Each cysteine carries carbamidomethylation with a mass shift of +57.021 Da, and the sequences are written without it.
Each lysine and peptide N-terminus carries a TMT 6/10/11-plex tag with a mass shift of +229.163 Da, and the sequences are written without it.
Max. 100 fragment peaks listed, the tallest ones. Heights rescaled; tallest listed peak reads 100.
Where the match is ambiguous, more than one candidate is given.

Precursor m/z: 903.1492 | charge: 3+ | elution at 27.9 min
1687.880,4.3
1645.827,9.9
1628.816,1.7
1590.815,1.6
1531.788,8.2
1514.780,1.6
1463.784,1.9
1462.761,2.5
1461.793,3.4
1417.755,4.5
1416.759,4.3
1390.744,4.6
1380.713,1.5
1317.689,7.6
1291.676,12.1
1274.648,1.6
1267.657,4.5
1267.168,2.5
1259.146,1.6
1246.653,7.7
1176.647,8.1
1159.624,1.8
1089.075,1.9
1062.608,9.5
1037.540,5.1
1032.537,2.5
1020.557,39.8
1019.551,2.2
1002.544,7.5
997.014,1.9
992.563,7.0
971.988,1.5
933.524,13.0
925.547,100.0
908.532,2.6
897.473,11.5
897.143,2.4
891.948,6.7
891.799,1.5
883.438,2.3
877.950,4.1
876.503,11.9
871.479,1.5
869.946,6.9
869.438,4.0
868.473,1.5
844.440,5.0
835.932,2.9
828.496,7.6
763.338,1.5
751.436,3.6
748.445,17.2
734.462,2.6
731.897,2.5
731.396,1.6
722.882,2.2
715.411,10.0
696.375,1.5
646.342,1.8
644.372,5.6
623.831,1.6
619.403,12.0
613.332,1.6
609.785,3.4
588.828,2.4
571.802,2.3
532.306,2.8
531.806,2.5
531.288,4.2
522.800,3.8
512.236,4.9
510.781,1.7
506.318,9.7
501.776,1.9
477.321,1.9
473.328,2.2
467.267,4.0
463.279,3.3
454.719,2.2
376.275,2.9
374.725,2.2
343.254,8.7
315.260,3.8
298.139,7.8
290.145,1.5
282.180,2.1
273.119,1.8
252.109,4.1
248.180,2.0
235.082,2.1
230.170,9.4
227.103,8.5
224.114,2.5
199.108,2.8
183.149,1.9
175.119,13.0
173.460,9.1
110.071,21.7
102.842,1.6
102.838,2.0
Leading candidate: LYLEQGSPEAVDNHPLALQLDR (almost certain, 99%)
Chemical formula: C117[13C]4H192N31[15N]O38 | Theoretical neutral mass: 2706.4180 Da | Precursor mass error: +2.9 ppm | Protein's organism: Homo sapiens | Residues whose order the peaks leave open: Q19-L20
Fragment assignments: [(110.071, "immonium H"), (175.119, "y1"), (199.108, "int PE-CO"), (224.114, "int NH-CO"), (227.103, "int PE"), (230.170, "tag ion"), (252.109, "int NH"), (273.119, "y2-NH3"), (282.180, "int PLA"), (290.145, "y2"), (298.139, "int PEA"), (315.260, "a1"), (343.254, "b1"), (463.279, "y8^2+"), (506.318, "b2"), (512.236, "int PEAVD"), (522.800, "y9-H2O^2+"), (531.288, "y4"), (531.806, "y9^2+"), (532.306, "y9^2+ isotope"), (588.828, "y10^2+"), (619.403, "b3"), (644.372, "y5"), (646.342, "y11^2+"), (715.411, "y6"), (722.882, "y13-NH3^2+"), (731.396, "y13^2+"), (731.897, "y13^2+ isotope"), (748.445, "b4"), (828.496, "y7"), (835.932, "y15-NH3^2+"), (844.440, "y15^2+"), (876.503, "b5"), (883.438, "b14-NH3^2+"), (891.948, "b14^2+"), (897.143, "parent-H2O^3+"), (897.473, "parent-NH3^3+"), (925.547, "y8"), (933.524, "b6"), (971.988, "y18-NH3^2+"), (992.563, "a7"), (997.014, "b16^2+"), (1002.544, "b7-H2O"), (1020.557, "b7"), (1032.537, "b17^2+"), (1062.608, "y9"), (1089.075, "b18^2+"), (1159.624, "y10-NH3"), (1176.647, "y10"), (1246.653, "b9"), (1267.168, "b21^2+"), (1274.648, "y11-NH3"), (1291.676, "y11"), (1317.689, "b10"), (1390.744, "y12"), (1416.759, "b11"), (1417.755, "b11 isotope"), (1461.793, "y13"), (1531.788, "b12"), (1590.815, "y14"), (1628.816, "b13-NH3"), (1645.827, "b13"), (1687.880, "y15")]

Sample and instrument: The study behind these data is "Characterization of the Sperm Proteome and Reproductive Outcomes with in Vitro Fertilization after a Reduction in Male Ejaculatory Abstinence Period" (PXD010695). Species of origin: Homo sapiens. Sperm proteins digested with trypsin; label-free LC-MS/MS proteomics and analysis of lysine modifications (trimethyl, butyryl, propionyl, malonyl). Experimental condition: material: sperm from semen; clinical group: normal. The peptides result from digestion with trypsin. Mass spectrometer Orbitrap Fusion, fragmentation HCD.